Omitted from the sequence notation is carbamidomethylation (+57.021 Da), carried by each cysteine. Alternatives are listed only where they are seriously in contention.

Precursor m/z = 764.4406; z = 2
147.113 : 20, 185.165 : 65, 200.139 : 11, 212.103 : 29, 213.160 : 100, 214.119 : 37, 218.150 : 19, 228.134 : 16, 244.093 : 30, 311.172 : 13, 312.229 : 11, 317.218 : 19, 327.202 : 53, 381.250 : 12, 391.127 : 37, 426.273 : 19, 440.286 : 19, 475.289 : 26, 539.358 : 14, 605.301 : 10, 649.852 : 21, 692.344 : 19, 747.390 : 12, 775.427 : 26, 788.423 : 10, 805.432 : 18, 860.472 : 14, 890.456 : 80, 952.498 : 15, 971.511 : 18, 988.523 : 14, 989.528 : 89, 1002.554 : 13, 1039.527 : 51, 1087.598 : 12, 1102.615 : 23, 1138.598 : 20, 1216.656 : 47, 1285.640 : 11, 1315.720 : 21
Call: VLVNLVDNSVSAVAK - good, 85%; alternatively VIVNLVDNSVSAVAK - speculative, 10%
Modifications: none
Elemental formula: C67H118N18O22
Calculated monoisotopic mass: 1526.8668 Da
Intensity explained: 69%
Bonds covered: 10 of 14
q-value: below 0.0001
Precursor neutral mass: 1526.867 Da
Residues the ladder does not order: V1-L2, N8-V10, S11-A12
Annotated peaks for the leading candidate: y1 = 147.113; y2 = 218.150; y3 = 317.218; y5 = 475.289; y8 = 775.427; y9 = 890.456; y10 = 989.528; y11 = 1102.615; y12 = 1216.656; y13 = 1315.720; b2 = 213.160; b3 = 312.229; b4 = 426.273; b5 = 539.358; y2-H2O = 200.139; y10-H2O = 971.511; y13-NH3++ = 649.852; a2 = 185.165; internal VN = 214.119; internal NL = 228.134; internal LVN = 327.202; internal LVNL = 440.286

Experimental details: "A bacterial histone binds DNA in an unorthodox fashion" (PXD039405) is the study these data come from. Sample conditions: organism: Bdellovibrio bacteriovorus; material: cells; extract: whole cell extract; method: Q Exactive, HCD, 120 min gradient. Digestion of the proteins employed trypsin. Acquired with HCD fragmentation.